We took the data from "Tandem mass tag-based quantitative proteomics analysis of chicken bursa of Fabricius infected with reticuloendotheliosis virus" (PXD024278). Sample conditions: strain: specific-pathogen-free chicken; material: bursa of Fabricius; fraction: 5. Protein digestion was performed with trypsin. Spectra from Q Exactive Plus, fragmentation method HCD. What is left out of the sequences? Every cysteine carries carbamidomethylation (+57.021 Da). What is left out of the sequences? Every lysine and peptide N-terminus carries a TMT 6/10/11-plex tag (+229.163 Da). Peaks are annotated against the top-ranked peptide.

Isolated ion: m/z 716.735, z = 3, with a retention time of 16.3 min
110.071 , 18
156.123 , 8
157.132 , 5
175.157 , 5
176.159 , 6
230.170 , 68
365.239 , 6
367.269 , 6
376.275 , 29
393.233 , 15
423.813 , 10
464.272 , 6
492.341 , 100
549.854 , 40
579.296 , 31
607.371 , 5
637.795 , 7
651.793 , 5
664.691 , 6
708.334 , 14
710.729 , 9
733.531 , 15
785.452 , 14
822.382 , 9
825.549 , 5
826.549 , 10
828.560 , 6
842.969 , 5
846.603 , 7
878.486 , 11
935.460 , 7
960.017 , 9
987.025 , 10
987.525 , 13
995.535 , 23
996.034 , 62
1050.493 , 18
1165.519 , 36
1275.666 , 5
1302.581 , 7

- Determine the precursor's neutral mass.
  Using (m/z − 1.00728) × 3, the mass is 2147.183 Da.

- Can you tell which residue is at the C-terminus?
  It is lysine (K).

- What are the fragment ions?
  376.28,y1+
733.53,y2+
367.27,y2++
423.81,y3++
492.34,y4++
549.85,y5++
607.37,y6++
785.45,y9++
842.97,y10++
878.49,y11++
393.23,b1+
464.27,b2+
579.30,b3+
708.33,b4+
822.38,b5+
935.46,b6+
1050.49,b7+
1165.52,b8+
1302.58,b9+
651.79,b9++
365.24,a1+
710.73,prec-H2O+++
110.07,H immonium
230.17,cleaved tag

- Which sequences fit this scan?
  YADENLDDHIKK
Est. probability: 99%

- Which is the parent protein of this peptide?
  Complex I assembly factor ACAD9, mitochondrial (RCJMB04_20f2, Q5ZJ68), residues 582 to 593 (shared; other genes: 1).

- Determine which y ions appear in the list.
  y1, y2, y3, y4, y5, y6, y9, y10 and y11.

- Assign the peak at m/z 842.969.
  At m/z 842.969 the ion is y10++, which denotes the last 10 residues (DENLDDHIKK), charge 2+.